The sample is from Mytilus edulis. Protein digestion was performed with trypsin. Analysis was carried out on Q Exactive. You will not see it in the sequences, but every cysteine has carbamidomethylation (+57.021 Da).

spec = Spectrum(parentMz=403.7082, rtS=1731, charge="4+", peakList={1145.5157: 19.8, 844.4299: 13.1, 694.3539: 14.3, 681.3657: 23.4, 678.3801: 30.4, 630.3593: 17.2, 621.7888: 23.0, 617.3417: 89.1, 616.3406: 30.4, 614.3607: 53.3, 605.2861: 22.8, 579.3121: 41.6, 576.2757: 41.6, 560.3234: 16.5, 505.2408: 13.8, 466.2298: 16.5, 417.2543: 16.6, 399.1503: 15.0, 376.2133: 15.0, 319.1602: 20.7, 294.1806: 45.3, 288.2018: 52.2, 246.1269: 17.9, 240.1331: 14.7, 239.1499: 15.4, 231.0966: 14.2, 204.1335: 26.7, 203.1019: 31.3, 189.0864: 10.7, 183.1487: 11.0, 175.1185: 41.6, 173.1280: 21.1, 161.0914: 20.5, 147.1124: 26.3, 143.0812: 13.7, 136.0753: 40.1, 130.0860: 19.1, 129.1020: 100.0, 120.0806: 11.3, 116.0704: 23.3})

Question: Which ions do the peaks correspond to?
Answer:
  175.12 y1
  136.08 immonium Y
  681.37 y5
  621.79 y10++
  1145.52 y9
  417.25 y3
  466.23 b8++
  844.43 y6

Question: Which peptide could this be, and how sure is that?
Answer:
#1 LQKPGEDYTYNKR (confidence 0.99)

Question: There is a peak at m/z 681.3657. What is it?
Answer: The identity of the m/z 681.3657 peak is y5: the last 5 residues (TYNKR), charge 1+.

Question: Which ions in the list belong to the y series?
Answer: y1, y3, y5, y6, y9 and y10.